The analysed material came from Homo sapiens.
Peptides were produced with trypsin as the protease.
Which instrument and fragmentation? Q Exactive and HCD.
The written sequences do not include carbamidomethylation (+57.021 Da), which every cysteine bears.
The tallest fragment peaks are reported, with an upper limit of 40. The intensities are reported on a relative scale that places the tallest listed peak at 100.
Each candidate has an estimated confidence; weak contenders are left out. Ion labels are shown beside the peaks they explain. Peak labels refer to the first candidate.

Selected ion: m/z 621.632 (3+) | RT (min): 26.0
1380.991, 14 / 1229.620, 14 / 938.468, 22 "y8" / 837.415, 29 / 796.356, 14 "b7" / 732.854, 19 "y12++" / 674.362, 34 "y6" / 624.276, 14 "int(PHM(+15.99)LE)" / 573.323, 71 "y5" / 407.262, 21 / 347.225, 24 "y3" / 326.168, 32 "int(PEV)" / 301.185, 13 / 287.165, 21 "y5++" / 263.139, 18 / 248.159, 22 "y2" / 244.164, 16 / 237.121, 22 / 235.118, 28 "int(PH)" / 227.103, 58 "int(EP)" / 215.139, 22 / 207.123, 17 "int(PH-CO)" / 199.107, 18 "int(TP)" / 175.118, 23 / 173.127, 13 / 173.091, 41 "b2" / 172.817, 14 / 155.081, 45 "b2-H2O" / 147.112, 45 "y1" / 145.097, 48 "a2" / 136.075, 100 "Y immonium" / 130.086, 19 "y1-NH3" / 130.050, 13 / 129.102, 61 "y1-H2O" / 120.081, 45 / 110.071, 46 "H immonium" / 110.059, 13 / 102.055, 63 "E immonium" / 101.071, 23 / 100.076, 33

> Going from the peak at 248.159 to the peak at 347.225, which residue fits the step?
Difference 99.066, in line with valine (V) (residue mass 99.068).

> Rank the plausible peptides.
ATEPHM(+15.99)LETYTPEVTK (secure, 99%)

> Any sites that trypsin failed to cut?
It has none.

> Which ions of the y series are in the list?
y1, y2, y3, y5, y6, y8 and y12.

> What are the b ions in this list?
b2 and b7.

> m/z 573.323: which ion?
m/z 573.323 represents y5, namely the last 5 residues (PEVTK), charge 1+.